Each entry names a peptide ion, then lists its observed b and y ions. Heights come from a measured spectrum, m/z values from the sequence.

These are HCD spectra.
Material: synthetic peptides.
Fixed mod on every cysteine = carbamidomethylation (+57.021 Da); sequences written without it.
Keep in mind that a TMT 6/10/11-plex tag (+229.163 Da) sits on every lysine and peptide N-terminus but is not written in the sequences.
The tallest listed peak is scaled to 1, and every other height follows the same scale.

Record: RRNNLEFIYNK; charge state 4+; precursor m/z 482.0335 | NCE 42
257.491 / 0.03 b(4)+++
328.711 / 0.03 b(3)++
338.200 / 0.20 b(6)+++
376.276 / 0.32 y(1)+
385.733 / 0.08 b(4)++
387.223 / 0.04 b(7)+++
442.275 / 0.08 b(5)++
490.319 / 0.44 y(2)+
506.796 / 1.00 b(6)++
580.330 / 0.30 b(7)++
636.872 / 0.03 b(8)++
653.382 / 0.15 y(3)+
1012.585 / 0.02 b(6)+

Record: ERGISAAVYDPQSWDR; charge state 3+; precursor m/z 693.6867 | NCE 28
175.119 / 0.12 y(1)+
258.161 / 0.02 b(2)++
286.671 / 0.01 b(3)++
386.729 / 0.02 b(5)++
394.688 / 0.09 y(6)++
422.248 / 0.03 b(6)++
452.201 / 0.01 y(7)++
457.766 / 0.12 b(7)++
476.225 / 0.01 y(3)+
507.301 / 0.21 b(8)++
563.257 / 0.03 y(4)+
588.832 / 0.07 b(9)++
646.346 / 1.00 b(10)++
691.316 / 0.02 y(5)+
758.901 / 0.01 b(12)++
788.369 / 0.52 y(6)+
802.418 / 0.02 b(13)++
903.396 / 0.04 y(7)+
914.526 / 0.03 b(7)+
952.971 / 0.02 b(15)++
1013.594 / 0.03 b(8)+
1066.459 / 0.04 y(8)+
1291.684 / 0.01 b(10)+

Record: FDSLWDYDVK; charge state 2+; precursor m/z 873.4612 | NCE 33
376.276 / 0.50 y(1)+
377.239 / 0.17 b(1)+
475.344 / 1.00 y(2)+
492.266 / 0.64 b(2)+
579.298 / 0.23 b(3)+
590.371 / 0.12 y(3)+
692.382 / 0.32 b(4)+
753.434 / 0.51 y(4)+
868.461 / 0.22 y(5)+
878.461 / 0.15 b(5)+
993.488 / 0.42 b(6)+
1054.541 / 0.18 y(6)+
1156.551 / 0.04 b(7)+
1167.625 / 0.04 y(7)+
1254.657 / 0.15 y(8)+
1271.578 / 0.31 b(8)+
1369.684 / 0.06 y(9)+
1370.647 / 0.10 b(9)+

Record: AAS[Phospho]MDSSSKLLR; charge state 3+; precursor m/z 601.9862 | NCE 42
175.119 / 1.00 y(1)+
288.203 / 0.08 y(2)+
301.207 / 0.37 b(1)+
372.244 / 0.18 b(2)+
379.776 / 0.02 y(4)++
401.287 / 0.07 y(3)+
423.292 / 0.05 y(5)++
466.808 / 0.05 y(6)++
510.324 / 0.94 y(7)++
567.838 / 0.06 y(8)++
633.358 / 0.06 y(9)++
932.609 / 0.02 y(6)+
1019.641 / 0.03 y(7)+
1134.668 / 0.03 y(8)+

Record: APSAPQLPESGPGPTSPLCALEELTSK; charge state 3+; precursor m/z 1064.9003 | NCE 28
301.207 / 0.09 b(1)+
376.276 / 0.23 y(1)+
463.308 / 0.33 y(2)+
556.329 / 0.36 b(4)+
564.355 / 0.32 y(3)+
677.440 / 0.19 y(4)+
745.410 / 0.13 y(11)++
781.441 / 0.27 b(6)+
806.482 / 0.24 y(5)+
887.977 / 0.23 y(14)++
894.525 / 1.00 b(7)+
935.525 / 0.29 y(6)+
965.014 / 0.90 y(16)++
993.524 / 0.34 y(17)++
1037.040 / 0.09 y(18)++
1048.609 / 0.21 y(7)+
1119.646 / 0.15 y(8)+
1120.620 / 0.29 b(9)+
1150.088 / 0.40 y(20)++
1207.652 / 0.30 b(10)+
1264.673 / 0.53 b(11)+
1418.748 / 0.12 b(13)+
1489.813 / 0.44 y(11)+
1576.845 / 0.16 y(12)+

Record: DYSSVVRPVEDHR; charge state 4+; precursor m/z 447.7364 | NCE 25
156.593 / 0.05 y(2)++
175.119 / 0.08 y(1)+
214.106 / 0.08 y(3)++
278.627 / 0.01 y(4)++
312.178 / 0.66 y(2)+
336.518 / 0.05 y(8)+++
345.197 / 0.20 b(1)+
369.540 / 0.11 y(9)+++
376.688 / 0.01 y(6)++
398.551 / 0.07 y(10)+++
427.205 / 0.07 y(3)+
427.562 / 0.02 y(11)+++
454.738 / 0.09 y(7)++
504.273 / 1.00 y(8)++
508.260 / 0.56 b(2)+
518.785 / 0.04 b(7)++
553.807 / 0.53 y(9)++
556.247 / 0.04 y(4)+
567.311 / 0.03 b(8)++
595.292 / 0.26 b(3)+
597.323 / 0.72 y(10)++
616.845 / 0.07 b(9)++
640.839 / 0.08 y(11)++
681.367 / 0.07 b(10)++
682.325 / 0.36 b(4)+
738.880 / 0.05 b(11)++
752.369 / 0.05 y(6)+
781.393 / 0.03 b(5)+

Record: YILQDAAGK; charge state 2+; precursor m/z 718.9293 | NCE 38
376.276 / 0.19 y(1)+
393.234 / 1.00 b(1)+
433.297 / 0.37 y(2)+
504.334 / 0.28 y(3)+
506.318 / 0.74 b(2)+
575.371 / 0.70 y(4)+
619.402 / 0.37 b(3)+
690.398 / 0.31 y(5)+
747.460 / 0.17 b(4)+
818.457 / 0.26 y(6)+
862.487 / 0.44 b(5)+
931.541 / 0.33 y(7)+
933.524 / 0.15 b(6)+
1004.561 / 0.11 b(7)+
1044.625 / 0.20 y(8)+
1061.583 / 0.04 b(8)+